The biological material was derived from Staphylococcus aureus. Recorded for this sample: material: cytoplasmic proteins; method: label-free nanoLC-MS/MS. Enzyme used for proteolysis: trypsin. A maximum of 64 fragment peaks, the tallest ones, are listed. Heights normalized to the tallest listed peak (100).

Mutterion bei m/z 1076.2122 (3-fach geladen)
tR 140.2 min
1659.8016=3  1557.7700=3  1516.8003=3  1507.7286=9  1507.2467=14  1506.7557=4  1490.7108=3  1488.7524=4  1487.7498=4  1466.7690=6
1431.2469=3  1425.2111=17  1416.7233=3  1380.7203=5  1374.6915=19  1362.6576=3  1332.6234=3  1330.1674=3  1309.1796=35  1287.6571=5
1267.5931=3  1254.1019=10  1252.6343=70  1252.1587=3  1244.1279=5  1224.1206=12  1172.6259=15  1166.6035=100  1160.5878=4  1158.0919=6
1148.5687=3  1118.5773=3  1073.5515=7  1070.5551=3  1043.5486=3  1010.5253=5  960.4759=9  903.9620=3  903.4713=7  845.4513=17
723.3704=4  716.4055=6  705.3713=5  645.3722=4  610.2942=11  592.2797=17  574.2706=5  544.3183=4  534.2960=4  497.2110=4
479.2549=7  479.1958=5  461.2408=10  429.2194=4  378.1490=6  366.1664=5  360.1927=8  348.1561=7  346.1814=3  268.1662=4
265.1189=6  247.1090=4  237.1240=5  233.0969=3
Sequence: ITYTMIGDPSQTITRNFDVLDEATGLAQR
ID confidence: 0.99
PTMs: none
Elemental formula: C139H224N38O48S
Theoretical neutral mass: 3225.5976 Da
Error: +5.3 ppm
Bond coverage: 17 of 28
Observed mass: 3225.615 Da
Explained peaks: 544.3183 (y5+); 645.3722 (y6+ +T); 716.4055 (y7+ +A); 845.4513 (y8+ +E); 960.4759 (y9+ +D); 1073.5515 (y10+ +L); 1172.6259 (y11+ +V); 1287.6571 (y12+ +D); 903.4713 (y16++); 1010.5253 (y18++ +TI); 1166.6035 (y21++ +PSQ); 1224.1206 (y22++ +D); 1252.6343 (y23++ +G); 1309.1796 (y24++ +I); 1374.6915 (y25++ +M); 1425.2111 (y26++ +T); 1506.7557 (y27++ +Y); 479.2549 (b4+); 610.2942 (b5+ +M); 723.3704 (b6+ +I); 1416.7233 (y13-H2O+); 1158.0919 (y21-NH3++); 1244.1279 (y23-NH3++); 360.1927 (b3-H2O+); 461.2408 (b4-H2O+); 592.2797 (b5-H2O+); 705.3713 (b6-H2O+); 233.0969 (int(TM)); 237.1240 (int(TY-CO)); 247.1090 (int(TY-H2O)); 265.1189 (int(TY)); 346.1814 (int(TMI)); 348.1561 (int(TYT-H2O)); 366.1664 (int(TYT)); 497.2110 (int(TYTM)); 1507.2467 (y27++ iso1)